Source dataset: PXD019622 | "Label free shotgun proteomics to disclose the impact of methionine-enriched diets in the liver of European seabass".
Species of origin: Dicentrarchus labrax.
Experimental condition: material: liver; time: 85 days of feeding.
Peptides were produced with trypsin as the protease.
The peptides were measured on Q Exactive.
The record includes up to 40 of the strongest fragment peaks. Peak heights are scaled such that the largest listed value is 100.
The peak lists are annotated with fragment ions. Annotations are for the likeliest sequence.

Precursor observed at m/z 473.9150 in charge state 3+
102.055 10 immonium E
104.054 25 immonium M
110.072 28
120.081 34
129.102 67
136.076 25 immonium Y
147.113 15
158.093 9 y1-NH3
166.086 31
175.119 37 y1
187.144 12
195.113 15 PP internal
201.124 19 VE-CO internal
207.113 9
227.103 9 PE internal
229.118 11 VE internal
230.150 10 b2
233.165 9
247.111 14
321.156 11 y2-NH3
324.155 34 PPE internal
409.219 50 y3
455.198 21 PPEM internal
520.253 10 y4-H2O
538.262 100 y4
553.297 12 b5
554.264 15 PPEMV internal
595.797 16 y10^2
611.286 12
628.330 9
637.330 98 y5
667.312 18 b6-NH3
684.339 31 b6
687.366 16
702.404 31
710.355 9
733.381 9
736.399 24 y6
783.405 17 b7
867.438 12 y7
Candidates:
1. TKPPEMVVEAYR	0.98
Mods: none | Elemental formula: C63H102N16O19S | Theoretical neutral mass: 1418.7228 Da | Precursor mass error: +0.3 ppm | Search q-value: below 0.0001 | Measured neutral mass: 1418.723 Da